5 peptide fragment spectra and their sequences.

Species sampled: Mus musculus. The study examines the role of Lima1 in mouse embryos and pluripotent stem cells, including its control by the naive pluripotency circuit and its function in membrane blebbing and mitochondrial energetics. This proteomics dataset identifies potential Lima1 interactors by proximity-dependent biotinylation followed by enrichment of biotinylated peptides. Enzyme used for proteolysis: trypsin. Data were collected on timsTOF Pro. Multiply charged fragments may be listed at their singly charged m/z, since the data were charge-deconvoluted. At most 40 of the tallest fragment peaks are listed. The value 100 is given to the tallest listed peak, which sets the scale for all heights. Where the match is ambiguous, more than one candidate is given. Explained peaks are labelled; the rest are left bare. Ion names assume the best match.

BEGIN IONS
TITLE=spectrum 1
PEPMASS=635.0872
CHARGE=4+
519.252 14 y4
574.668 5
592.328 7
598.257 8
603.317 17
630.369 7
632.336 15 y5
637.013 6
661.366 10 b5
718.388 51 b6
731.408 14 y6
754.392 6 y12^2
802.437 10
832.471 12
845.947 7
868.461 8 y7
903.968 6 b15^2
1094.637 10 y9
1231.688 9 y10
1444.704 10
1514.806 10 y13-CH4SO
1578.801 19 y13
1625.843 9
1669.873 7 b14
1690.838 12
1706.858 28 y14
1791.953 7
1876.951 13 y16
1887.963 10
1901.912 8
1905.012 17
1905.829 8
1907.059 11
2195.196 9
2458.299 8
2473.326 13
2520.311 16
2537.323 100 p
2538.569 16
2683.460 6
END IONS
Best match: YRLEVGIQAM(ox)EHLIHVLQTDR [99%]
PTMs: oxidation on M10 | Explained intensity: 57%

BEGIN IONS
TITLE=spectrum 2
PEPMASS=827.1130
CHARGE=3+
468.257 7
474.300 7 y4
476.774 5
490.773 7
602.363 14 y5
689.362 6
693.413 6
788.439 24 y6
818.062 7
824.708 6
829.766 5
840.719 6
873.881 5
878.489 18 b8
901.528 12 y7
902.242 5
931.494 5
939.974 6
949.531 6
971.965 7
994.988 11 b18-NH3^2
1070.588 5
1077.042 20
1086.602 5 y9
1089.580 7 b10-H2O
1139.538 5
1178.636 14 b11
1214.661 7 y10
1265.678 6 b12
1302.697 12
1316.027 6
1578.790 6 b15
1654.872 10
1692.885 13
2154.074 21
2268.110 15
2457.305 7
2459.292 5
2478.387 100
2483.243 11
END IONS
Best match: HLLLGGTWTQASQGQLWQVLSR [90%]
PTMs: none | Explained intensity: 29%

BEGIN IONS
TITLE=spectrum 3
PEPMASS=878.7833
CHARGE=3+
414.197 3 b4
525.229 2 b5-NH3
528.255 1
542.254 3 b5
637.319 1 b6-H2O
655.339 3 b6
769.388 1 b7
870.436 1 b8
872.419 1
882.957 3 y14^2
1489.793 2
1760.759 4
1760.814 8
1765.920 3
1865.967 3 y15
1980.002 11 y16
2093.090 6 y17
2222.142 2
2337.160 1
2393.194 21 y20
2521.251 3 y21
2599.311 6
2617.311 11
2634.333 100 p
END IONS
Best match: LQGDQINTPHDVLVEYQQRPQR [90%]
PTMs: none | Explained intensity: 80%

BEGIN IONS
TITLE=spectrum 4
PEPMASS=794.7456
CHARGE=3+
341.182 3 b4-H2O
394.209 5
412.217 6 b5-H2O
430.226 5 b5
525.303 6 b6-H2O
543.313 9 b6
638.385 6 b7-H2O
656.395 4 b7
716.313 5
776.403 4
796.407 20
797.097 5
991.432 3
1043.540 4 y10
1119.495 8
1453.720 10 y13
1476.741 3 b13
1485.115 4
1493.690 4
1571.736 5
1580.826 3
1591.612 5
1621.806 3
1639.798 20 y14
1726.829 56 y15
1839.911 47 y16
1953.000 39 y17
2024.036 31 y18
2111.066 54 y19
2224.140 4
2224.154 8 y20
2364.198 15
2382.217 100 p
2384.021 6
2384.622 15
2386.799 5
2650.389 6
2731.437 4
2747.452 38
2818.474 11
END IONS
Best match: GTLSALLSWC(cam)HLHGNSSTLISK [90%]
PTMs: carbamidomethylation on C10 | Explained intensity: 70%

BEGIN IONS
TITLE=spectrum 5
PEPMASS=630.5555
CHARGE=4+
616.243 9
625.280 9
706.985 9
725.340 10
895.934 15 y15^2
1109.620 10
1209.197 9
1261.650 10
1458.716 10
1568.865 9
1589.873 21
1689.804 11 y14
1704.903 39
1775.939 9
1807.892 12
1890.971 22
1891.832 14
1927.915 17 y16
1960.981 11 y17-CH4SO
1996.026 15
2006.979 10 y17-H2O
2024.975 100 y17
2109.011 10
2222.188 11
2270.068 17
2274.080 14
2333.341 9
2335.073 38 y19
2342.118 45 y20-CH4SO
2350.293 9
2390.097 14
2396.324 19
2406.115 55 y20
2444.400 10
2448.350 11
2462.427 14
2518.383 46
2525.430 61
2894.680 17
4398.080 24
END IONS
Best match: LAYM(ox)PHTFFIGDHANM(ox)FPHLK [90%]
PTMs: oxidation on M4 and oxidation on M16 | Explained intensity: 38%